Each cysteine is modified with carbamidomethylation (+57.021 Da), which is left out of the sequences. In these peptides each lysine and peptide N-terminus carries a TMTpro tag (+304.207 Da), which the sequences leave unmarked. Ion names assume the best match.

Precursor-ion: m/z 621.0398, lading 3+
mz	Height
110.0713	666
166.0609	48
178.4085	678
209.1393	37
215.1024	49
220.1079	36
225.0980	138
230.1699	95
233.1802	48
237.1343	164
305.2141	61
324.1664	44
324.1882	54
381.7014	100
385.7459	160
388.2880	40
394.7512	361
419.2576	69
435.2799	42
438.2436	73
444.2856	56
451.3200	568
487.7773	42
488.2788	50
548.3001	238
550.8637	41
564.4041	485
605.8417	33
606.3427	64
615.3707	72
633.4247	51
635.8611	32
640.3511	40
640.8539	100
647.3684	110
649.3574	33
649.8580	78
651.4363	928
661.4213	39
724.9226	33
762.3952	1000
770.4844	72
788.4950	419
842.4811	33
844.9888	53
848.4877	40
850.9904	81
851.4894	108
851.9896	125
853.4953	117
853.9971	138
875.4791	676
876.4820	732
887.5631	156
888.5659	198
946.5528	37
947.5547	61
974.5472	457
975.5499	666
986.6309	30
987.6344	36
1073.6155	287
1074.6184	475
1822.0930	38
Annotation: y1 +K = 451.3200, y2 +L = 564.4041, y3 +S = 651.4363, y4 +H = 788.4950, y4^2 = 394.7512, y5 +V = 887.5631, y5^2 = 444.2856, y6 +V = 986.6309, b1 +N = 419.2576, b2 +E = 548.3001, b3 +V = 647.3684, b4 +D = 762.3952, b5 +L = 875.4791, b6 +V = 974.5472, b7 +V = 1073.6155, b8^2 +H = 605.8417, b9^2 +S = 649.3574, y3-H2O = 633.4247, y4-H2O = 770.4844, y4-H2O^2 = 385.7459, y5-H2O^2 = 435.2799, b9-H2O^2 = 640.3511, a6 = 946.5528, internal VH-CO = 209.1393, internal VD = 215.1024, internal HS = 225.0980, internal VH = 237.1343, internal VHS = 324.1664, imm H = 110.0713, tag ion = 305.2141, b5 M+1 = 876.4820, y6 M+1 = 987.6344
Rank 1: NEVDLVVHSLK
Match probability: 99%
Formula: C71[13C]14H143N17[15N]4O24 | Calculated mass: 1860.0966 Da | Error: +0.5 ppm | Explained intensity: 68% | Bonds covered: 10 of 10 | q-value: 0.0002 | Neutral mass: 1860.098 Da | Order not shown by the fragments: none

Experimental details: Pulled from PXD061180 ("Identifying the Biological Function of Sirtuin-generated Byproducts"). Sample organism: Homo sapiens. Conditions of this sample: strain: HCT116; material: cell lysate; extract: soluble fraction after 48-58 °C heat gradient; multiplexed treatments: water control, O-acetyl-ADP-ribose, ADP-ribose, nicotinamide, NAD, AMP (1 mM each). Digestion of the proteins employed trypsin. The measurements used Orbitrap Fusion Lumos as the mass spectrometer and HCD for fragmentation.